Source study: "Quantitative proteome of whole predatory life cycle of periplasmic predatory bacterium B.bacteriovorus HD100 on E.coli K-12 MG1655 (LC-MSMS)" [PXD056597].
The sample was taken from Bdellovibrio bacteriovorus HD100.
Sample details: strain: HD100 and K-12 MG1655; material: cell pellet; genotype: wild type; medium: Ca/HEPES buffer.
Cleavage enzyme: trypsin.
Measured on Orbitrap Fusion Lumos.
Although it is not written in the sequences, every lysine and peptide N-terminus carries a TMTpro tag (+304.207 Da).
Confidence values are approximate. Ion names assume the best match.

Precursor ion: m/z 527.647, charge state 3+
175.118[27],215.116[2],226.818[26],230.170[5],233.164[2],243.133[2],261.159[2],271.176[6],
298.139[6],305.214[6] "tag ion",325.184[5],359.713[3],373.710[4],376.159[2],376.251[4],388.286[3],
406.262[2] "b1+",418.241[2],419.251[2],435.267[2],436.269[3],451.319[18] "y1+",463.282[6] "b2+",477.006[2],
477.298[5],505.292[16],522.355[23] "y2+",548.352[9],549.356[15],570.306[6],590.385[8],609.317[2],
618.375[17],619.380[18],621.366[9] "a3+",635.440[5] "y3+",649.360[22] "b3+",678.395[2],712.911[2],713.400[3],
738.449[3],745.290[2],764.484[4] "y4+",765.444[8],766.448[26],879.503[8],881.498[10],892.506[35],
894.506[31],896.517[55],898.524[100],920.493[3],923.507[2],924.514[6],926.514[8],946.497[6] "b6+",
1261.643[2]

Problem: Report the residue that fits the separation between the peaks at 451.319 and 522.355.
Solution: The match is alanine (A): gap 71.036, residue mass 71.037.

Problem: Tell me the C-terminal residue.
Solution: Lysine (K).

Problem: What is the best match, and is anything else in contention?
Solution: {"TGWPAEIAK": "confident"}